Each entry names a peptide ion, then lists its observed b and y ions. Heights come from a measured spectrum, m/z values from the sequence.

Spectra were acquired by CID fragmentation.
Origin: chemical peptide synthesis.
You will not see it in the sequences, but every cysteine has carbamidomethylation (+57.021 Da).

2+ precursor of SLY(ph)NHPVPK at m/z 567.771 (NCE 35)
201.123,"5.0" = b2+
244.166,"26.0" = y2+
289.176,"1.0" = y5++
343.234,"1.0" = y3+
440.287,"15.0" = y4+
444.153,"5.0" = b3+
446.192,"2.0" = b7++
467.713,"27.0" = y7++
494.718,"2.0" = b8++
524.255,"6.0" = y8++
558.196,"100.0" = b4+
577.346,"2.0" = y5+
691.389,"8.0" = y6+
695.255,"17.0" = b5+
792.308,"1.0" = b6+
891.376,"54.0" = b7+
934.418,"18.0" = y7+
988.429,"3.0" = b8+

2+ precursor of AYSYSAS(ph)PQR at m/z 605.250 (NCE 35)
175.119,"3.0" = y1+
235.108,"25.0" = b2+
303.178,"4.0" = y2+
322.140,"28.0" = b3+
363.153,"2.0" = y6++
400.230,"45.0" = y3+
444.684,"9.0" = y7++
485.203,"8.0" = b4+
488.200,"96.0" = y8++
567.229,"55.0" = y4+
569.732,"20.0" = y9++
572.235,"20.0" = b5+
638.266,"40.0" = y5+
643.272,"17.0" = b6+
725.298,"100.0" = y6+
810.271,"2.0" = b7+
888.361,"41.0" = y7+
907.323,"1.0" = b8+
975.393,"81.0" = y8+
1035.382,"9.0" = b9+

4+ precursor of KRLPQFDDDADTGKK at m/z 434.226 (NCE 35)
147.113,"4.2" = y1+
199.647,"1.4" = b3++
208.471,"6.9" = b5+++
217.142,"41.7" = y4++
248.174,"6.9" = b4++
257.494,"4.2" = b6+++
275.208,"18.1" = y2+
285.203,"1.4" = b2+
310.174,"52.8" = y6++
312.203,"1.4" = b5++
322.145,"1.4" = y9+++
332.229,"20.8" = y3+
367.688,"13.9" = y7++
371.168,"5.6" = y10+++
372.521,"2.8" = b9+++
385.737,"6.9" = b6++
396.200,"2.8" = b10+++
398.287,"2.8" = b3+
413.854,"4.2" = y11+++
443.251,"9.7" = b7++
446.205,"4.2" = y12+++
468.225,"2.8" = b12+++
482.715,"25.0" = y9++
483.900,"8.3" = y13+++
487.232,"1.4" = b13+++
495.340,"5.6" = b4+
500.764,"23.6" = b8++
529.930,"22.2" = b14+++
535.934,"12.5" = y14+++
548.304,"36.1" = y5+
556.249,"36.1" = y10++
558.278,"100.0" = b9++
593.796,"29.2" = b10++
619.341,"4.2" = y6+
620.278,"1.4" = y11++
623.399,"2.8" = b5+
651.310,"66.7" = b11++
730.344,"2.8" = b13++
734.368,"1.4" = y7+

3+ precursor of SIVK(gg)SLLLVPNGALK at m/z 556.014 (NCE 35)
201.123,"7.0" = b2+
300.192,"11.0" = b3+
315.184,"1.0" = b5++
331.234,"1.0" = y3+
349.713,"5.0" = y7++
371.727,"2.0" = b6++
406.255,"4.0" = y8++
428.269,"7.0" = b7++
462.797,"4.0" = y9++
484.811,"17.0" = b8++
502.298,"5.0" = y5+
519.340,"4.0" = y10++
534.345,"79.0" = b9++
542.330,"10.0" = b4+
582.871,"9.0" = b10++
599.351,"100.0" = y6+
629.362,"4.0" = b5+
639.893,"2.0" = b11++
668.403,"3.0" = b12++
683.924,"6.0" = y12++
698.420,"16.0" = y7+
703.922,"3.0" = b13++
733.459,"33.0" = y13++
742.446,"9.0" = b6+
760.464,"2.0" = b14++
811.504,"7.0" = y8+
855.530,"6.0" = b7+
968.614,"7.0" = b8+
1067.682,"1.0" = b9+

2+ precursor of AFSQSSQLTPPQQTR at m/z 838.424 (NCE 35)
404.225,"2.0" = y3+
629.337,"2.0" = y5+
726.389,"100.0" = y6+
729.371,"2.0" = y13++
736.326,"2.0" = b7+
827.437,"13.0" = y7+
849.410,"2.0" = b8+
940.521,"6.0" = y8+
950.458,"34.0" = b9+
1068.580,"3.0" = y9+
1155.612,"3.0" = y10+
1242.644,"4.0" = y11+
1272.622,"1.0" = b12+
1400.680,"1.0" = b13+
1501.728,"1.0" = b14+

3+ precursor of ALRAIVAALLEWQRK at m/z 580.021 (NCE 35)
171.118,"3.3" = b3++
303.214,"6.7" = y2+
309.180,"13.3" = y4++
348.232,"3.3" = b7++
373.701,"10.0" = y5++
383.750,"13.3" = b8++
412.267,"3.3" = b4+
430.243,"23.3" = y6++
431.272,"20.0" = y3+
440.292,"10.0" = b9++
486.785,"16.7" = y7++
496.834,"10.0" = b10++
522.303,"10.0" = y8++
525.351,"6.7" = b5+
557.822,"13.3" = y9++
561.356,"100.0" = b11++
617.352,"50.0" = y4+
624.419,"6.7" = b6+
654.395,"6.7" = b12++
695.456,"13.3" = b7+
699.417,"13.3" = y12++
746.394,"66.7" = y5+
766.493,"66.7" = b8+
777.467,"6.7" = y13++
796.475,"30.0" = b14++
834.009,"3.3" = y14++
859.478,"40.0" = y6+
879.577,"56.7" = b9+
972.562,"6.7" = y7+
992.661,"10.0" = b10+
1121.704,"13.3" = b11+

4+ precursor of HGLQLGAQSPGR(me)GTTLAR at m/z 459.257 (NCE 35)
180.124,"2.0" = y3++
195.088,"1.0" = b2+
218.619,"4.0" = b4++
246.156,"1.0" = y2+
275.161,"13.0" = b5++
281.171,"2.0" = y5++
303.672,"38.0" = b6++
308.172,"2.0" = b3+
314.854,"16.0" = y9+++
339.190,"43.0" = b7++
343.865,"13.0" = y10+++
359.240,"2.0" = y3+
386.551,"13.0" = y11+++
394.741,"2.0" = y7++
403.219,"17.0" = b8++
406.223,"3.0" = b12+++
410.230,"11.0" = y12+++
423.251,"21.0" = y8++
425.230,"2.0" = b13+++
429.237,"21.0" = y13+++
436.230,"29.0" = b4+
446.735,"66.0" = b9++
466.932,"3.0" = y14+++
471.778,"100.0" = y9++
495.262,"1.0" = b10++
509.618,"3.0" = y15+++
515.294,"92.0" = y10++
530.290,"2.0" = b16+++
547.313,"1.0" = y16+++
549.314,"17.0" = b5+
553.969,"7.0" = b17+++
561.336,"4.0" = y5+
566.320,"1.0" = y17+++
579.323,"54.0" = y11++
606.336,"42.0" = b6+
608.831,"3.0" = b12++
614.841,"15.0" = y12++
618.357,"2.0" = y6+
643.352,"27.0" = y13++
677.373,"13.0" = b7+
699.894,"1.0" = y14++
805.432,"3.0" = b8+
892.464,"2.0" = b9+

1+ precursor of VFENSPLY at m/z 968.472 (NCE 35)
295.165,"4.4" = y2+
376.187,"5.6" = b3+
392.218,"93.3" = y3+
479.250,"31.1" = y4+
490.230,"5.6" = b4+
577.262,"100.0" = b5+
593.293,"15.6" = y5+
674.314,"8.9" = b6+
722.336,"17.8" = y6+
787.398,"91.1" = b7+
869.404,"5.6" = y7+